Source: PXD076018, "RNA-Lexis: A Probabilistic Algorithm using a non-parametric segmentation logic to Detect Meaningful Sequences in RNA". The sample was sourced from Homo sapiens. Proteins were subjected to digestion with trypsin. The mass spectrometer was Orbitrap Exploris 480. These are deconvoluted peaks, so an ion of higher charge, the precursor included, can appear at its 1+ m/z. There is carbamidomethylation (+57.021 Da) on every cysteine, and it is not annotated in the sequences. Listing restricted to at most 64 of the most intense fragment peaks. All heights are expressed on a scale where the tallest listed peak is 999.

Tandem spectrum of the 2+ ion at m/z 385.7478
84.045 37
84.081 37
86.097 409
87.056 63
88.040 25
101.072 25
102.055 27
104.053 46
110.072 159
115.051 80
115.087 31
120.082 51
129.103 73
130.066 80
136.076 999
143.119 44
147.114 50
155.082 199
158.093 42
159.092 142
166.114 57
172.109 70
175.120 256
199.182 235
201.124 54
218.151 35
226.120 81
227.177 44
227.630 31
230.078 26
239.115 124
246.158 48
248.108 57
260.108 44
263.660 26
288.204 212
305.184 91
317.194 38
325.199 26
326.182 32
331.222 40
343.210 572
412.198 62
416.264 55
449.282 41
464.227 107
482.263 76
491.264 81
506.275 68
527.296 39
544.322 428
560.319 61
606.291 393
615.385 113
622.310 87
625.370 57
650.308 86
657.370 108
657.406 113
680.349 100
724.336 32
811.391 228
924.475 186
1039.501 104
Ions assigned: {"544.322": "y5", "86.097": "L/I immonium", "175.120": "y1", "199.182": "a2", "657.406": "y6", "416.264": "y4", "246.158": "y2", "227.177": "b2", "158.093": "y1-NH3", "527.296": "y5-NH3", "317.194": "y3", "84.045": "Q-NH3 immonium", "101.072": "Q immonium"}
Call: LLQVAAR (95%); else LIANAIR (5%)
Mods: none
Chemical formula: C34H63N11O9
Precursor mass error: +0.0 ppm
Matched intensity: 24%
Bonds covered: 6 of 6
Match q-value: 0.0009
Source protein: GRIP and coiled-coil domain-containing protein 1 (GCC1, Q96CN9)